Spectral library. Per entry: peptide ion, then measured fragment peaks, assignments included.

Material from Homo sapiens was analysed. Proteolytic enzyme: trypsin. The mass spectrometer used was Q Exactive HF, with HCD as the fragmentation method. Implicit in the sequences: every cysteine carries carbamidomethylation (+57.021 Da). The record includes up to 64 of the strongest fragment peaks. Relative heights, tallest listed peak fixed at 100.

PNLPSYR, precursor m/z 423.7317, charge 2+
60.045 / 1% (immonium S); 70.066 / 100% (immonium P);
72.082 / 18%; 74.061 / 3%;
84.046 / 3%; 84.082 / 8%;
86.097 / 37% (immonium L/I); 98.097 / 1%;
101.072 / 2%; 102.056 / 2%;
104.054 / 3%; 110.072 / 5%;
112.088 / 1% (immonium R-NH3); 115.087 / 3%;
116.072 / 1%; 120.081 / 14%;
125.071 / 2%; 127.087 / 9%;
129.103 / 8%; 130.086 / 4%;
136.076 / 10% (immonium Y); 141.103 / 2%;
143.119 / 7%; 147.113 / 6%;
157.135 / 2%; 158.092 / 2% (y1-NH3);
167.082 / 7%; 171.114 / 2%;
173.130 / 1%; 175.120 / 14% (y1);
183.113 / 2%; 184.109 / 8% (a2);
185.166 / 1%; 195.078 / 2% (b2-NH3);
199.182 / 2%; 200.141 / 2% (internal NL-CO);
212.104 / 57% (b2); 218.151 / 2%;
228.136 / 1% (internal NL); 244.170 / 2%;
258.147 / 2%; 261.637 / 4% (y4++);
267.116 / 2%; 276.159 / 2%;
280.167 / 6%; 288.205 / 1%;
297.192 / 1% (a3); 308.163 / 2% (b3-NH3);
312.177 / 4%; 321.158 / 2% (y2-NH3);
325.189 / 6% (b3); 326.185 / 1%;
338.181 / 1% (y2); 353.210 / 2%;
415.217 / 3% (prec-NH3++); 504.256 / 1% (y4-H2O);
505.242 / 6% (y4-NH3); 506.265 / 1%;
522.270 / 44% (y4); 557.828 / 2%;
618.339 / 2%; 635.355 / 12% (y5);
732.378 / 3% (y6-NH3); 749.397 / 11% (y6)
Reliability: high